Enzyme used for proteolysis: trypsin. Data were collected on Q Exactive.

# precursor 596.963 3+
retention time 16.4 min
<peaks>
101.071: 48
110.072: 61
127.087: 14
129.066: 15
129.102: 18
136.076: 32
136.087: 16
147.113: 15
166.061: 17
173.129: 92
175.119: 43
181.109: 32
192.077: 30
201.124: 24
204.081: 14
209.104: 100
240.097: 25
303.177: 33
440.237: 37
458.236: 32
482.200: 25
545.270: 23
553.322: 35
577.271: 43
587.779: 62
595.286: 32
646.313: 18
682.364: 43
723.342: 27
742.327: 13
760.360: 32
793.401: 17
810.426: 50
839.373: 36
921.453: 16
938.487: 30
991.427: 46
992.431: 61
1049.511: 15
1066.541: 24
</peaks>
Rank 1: AHADSLQQQQELHQR
Confidence: 99%
Next best: none found
Modifications: none
Formula: C73H117N27O26
Calculated mass: 1787.8663 Da
Bonds covered: 11 of 14
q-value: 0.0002
Assignments:
101.071	Q immonium
110.072	H immonium
173.129	int SL-CO
175.119	y_1+
181.109	a_2+
201.124	int SL
209.104	b_2+
303.177	y_2+
440.237	y_3+
482.200	b_5+
553.322	y_4+
577.271	b_6-H2O+
595.286	b_6+
682.364	y_5+
723.342	b_7+
793.401	y_6-NH3+
810.426	y_6+
921.453	y_7-NH3+
938.487	y_7+
1049.511	y_8-NH3+
1066.541	y_8+